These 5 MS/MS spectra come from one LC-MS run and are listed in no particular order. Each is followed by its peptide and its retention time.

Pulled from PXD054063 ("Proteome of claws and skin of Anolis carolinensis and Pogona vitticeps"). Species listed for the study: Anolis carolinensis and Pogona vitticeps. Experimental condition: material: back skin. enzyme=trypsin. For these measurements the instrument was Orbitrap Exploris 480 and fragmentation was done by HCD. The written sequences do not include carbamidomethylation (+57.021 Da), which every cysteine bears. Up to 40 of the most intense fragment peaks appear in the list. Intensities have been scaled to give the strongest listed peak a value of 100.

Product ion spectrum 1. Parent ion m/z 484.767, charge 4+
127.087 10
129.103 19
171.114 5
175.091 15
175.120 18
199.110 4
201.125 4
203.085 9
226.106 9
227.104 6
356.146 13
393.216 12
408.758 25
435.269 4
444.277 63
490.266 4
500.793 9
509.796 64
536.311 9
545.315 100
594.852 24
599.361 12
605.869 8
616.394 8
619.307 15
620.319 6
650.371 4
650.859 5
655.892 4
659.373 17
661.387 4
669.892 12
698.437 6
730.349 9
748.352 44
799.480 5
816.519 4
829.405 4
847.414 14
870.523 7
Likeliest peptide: KYTPEEVAMATVTALRR (prob. 99%)
Fragment assignments:
127.087 10 unassigned
129.103 19 unassigned
171.114 5 int. VA
175.091 15 int. AM-CO
175.120 18 y1
199.110 4 int. TP
201.125 4 int. TV
203.085 9 int. AM
226.106 9 unassigned
227.104 6 int. PE
356.146 13 int. PEE
393.216 12 b3
408.758 25 y7++
435.269 4 y8-H2O++
444.277 63 y8++
490.266 4 b4
500.793 9 y9-H2O++
509.796 64 y9++
536.311 9 y10-H2O++
545.315 100 y10++
594.852 24 y11++
599.361 12 y5-NH3
605.869 8 unassigned
616.394 8 y5
619.307 15 b5
620.319 6 unassigned
650.371 4 y12-H2O++
650.859 5 y12-NH3++
655.892 4 unassigned
659.373 17 y12++
661.387 4 unassigned
669.892 12 unassigned
698.437 6 y6-NH3
730.349 9 b6-H2O
748.352 44 b6
799.480 5 y7-NH3
816.519 4 unassigned
829.405 4 b7-H2O
847.414 14 b7
870.523 7 y8-NH3
Recorded at 83.4 min

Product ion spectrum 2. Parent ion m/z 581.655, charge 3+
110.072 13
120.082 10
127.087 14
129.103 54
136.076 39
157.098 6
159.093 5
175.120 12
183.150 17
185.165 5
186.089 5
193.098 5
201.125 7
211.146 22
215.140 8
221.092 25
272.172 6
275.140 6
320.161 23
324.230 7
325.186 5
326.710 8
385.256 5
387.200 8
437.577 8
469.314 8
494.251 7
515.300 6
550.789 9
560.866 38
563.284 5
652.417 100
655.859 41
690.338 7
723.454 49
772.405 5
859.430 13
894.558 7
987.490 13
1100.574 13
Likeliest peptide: YGVLPLIQSQEKPDR (prob. 99%)
Fragment assignments:
110.072 13 unassigned
120.082 10 unassigned
127.087 14 unassigned
129.103 54 unassigned
136.076 39 immonium Y
157.098 6 unassigned
159.093 5 unassigned
175.120 12 y1
183.150 17 unassigned
185.165 5 unassigned
186.089 5 unassigned
193.098 5 a2
201.125 7 unassigned
211.146 22 unassigned
215.140 8 unassigned
221.092 25 b2
272.172 6 unassigned
275.140 6 unassigned
320.161 23 b3
324.230 7 int. LPL
325.186 5 unassigned
326.710 8 unassigned
385.256 5 unassigned
387.200 8 y3
437.577 8 unassigned
469.314 8 unassigned
494.251 7 y8++
515.300 6 y4
550.789 9 y9++
560.866 38 unassigned
563.284 5 unassigned
652.417 100 unassigned
655.859 41 y11++
690.338 7 unassigned
723.454 49 unassigned
772.405 5 y6
859.430 13 y7
894.558 7 unassigned
987.490 13 y8
1100.574 13 y9
Recorded at 66.1 min

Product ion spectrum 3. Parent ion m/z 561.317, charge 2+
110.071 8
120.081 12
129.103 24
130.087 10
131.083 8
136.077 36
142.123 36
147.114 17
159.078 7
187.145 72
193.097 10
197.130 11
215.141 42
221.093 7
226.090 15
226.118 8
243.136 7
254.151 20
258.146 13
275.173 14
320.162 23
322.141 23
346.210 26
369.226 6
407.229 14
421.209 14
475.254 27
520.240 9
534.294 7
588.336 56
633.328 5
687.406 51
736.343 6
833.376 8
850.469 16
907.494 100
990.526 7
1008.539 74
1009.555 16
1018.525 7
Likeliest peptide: ITGYVIEAQK (prob. 99%)
Fragment assignments:
110.071 8 unassigned
120.081 12 unassigned
129.103 24 y1-H2O
130.087 10 y1-NH3
131.083 8 int. TG-CO
136.077 36 immonium Y
142.123 36 unassigned
147.114 17 y1
159.078 7 int. TG
187.145 72 a2
193.097 10 int. GY-CO
197.130 11 b2-H2O
215.141 42 b2
221.093 7 int. GY
226.090 15 unassigned
226.118 8 unassigned
243.136 7 int. IE
254.151 20 b3-H2O
258.146 13 y2-NH3
275.173 14 y2
320.162 23 int. GYV
322.141 23 int. TGY
346.210 26 y3
369.226 6 unassigned
407.229 14 unassigned
421.209 14 int. TGYV
475.254 27 y4
520.240 9 unassigned
534.294 7 b5
588.336 56 y5
633.328 5 unassigned
687.406 51 y6
736.343 6 unassigned
833.376 8 unassigned
850.469 16 y7
907.494 100 y8
990.526 7 y9-H2O
1008.539 74 y9
1009.555 16 unassigned
1018.525 7 unassigned
Recorded at 40.3 min

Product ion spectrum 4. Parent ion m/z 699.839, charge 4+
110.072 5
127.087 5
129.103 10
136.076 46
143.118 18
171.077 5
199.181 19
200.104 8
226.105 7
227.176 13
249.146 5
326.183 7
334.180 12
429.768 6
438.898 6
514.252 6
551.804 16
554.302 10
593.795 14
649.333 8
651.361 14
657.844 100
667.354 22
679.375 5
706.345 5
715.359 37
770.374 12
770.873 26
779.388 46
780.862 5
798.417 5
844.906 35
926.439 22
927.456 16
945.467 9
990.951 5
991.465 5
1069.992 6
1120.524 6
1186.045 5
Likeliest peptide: ILAQMTGTEYMQDPDEDALRRASGK (prob. 99%)
Fragment assignments:
110.072 5 unassigned
127.087 5 unassigned
129.103 10 y1-H2O
136.076 46 immonium Y
143.118 18 unassigned
171.077 5 unassigned
199.181 19 a2
200.104 8 int. AQ
226.105 7 unassigned
227.176 13 b2
249.146 5 unassigned
326.183 7 unassigned
334.180 12 unassigned
429.768 6 y8++
438.898 6 y12+++
514.252 6 unassigned
551.804 16 y10++
554.302 10 unassigned
593.795 14 unassigned
649.333 8 y12-NH3++
651.361 14 unassigned
657.844 100 y12++
667.354 22 unassigned
679.375 5 unassigned
706.345 5 y13-H2O++
715.359 37 y13++
770.374 12 y14-H2O++
770.873 26 y14-NH3++
779.388 46 y14++
780.862 5 unassigned
798.417 5 b8-H2O
844.906 35 y15++
926.439 22 y16++
927.456 16 b9-H2O
945.467 9 b9
990.951 5 y17++
991.465 5 unassigned
1069.992 6 y19++
1120.524 6 y20++
1186.045 5 y21++
Recorded at 58.4 min

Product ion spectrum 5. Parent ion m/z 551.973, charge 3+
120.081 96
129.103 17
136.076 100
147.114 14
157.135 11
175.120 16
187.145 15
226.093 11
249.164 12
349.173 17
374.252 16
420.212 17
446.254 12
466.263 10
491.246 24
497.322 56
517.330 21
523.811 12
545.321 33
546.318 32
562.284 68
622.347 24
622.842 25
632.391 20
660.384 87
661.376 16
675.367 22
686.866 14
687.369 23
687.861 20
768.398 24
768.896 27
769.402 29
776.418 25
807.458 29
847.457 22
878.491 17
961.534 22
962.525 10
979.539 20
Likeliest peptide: RVIQYFATIAAASDK (prob. 99%)
Fragment assignments:
120.081 96 immonium F
129.103 17 y1-H2O
136.076 100 immonium Y
147.114 14 y1
157.135 11 unassigned
175.120 16 unassigned
187.145 15 unassigned
226.093 11 unassigned
249.164 12 b4++
349.173 17 y3
374.252 16 unassigned
420.212 17 y4
446.254 12 unassigned
466.263 10 unassigned
491.246 24 y5
497.322 56 b4
517.330 21 unassigned
523.811 12 unassigned
545.321 33 unassigned
546.318 32 unassigned
562.284 68 y6
622.347 24 unassigned
622.842 25 unassigned
632.391 20 a5
660.384 87 b5
661.376 16 unassigned
675.367 22 y7
686.866 14 unassigned
687.369 23 unassigned
687.861 20 unassigned
768.398 24 unassigned
768.896 27 unassigned
769.402 29 unassigned
776.418 25 y8
807.458 29 b6
847.457 22 y9
878.491 17 b7
961.534 22 b8-H2O
962.525 10 unassigned
979.539 20 b8
Recorded at 68.5 min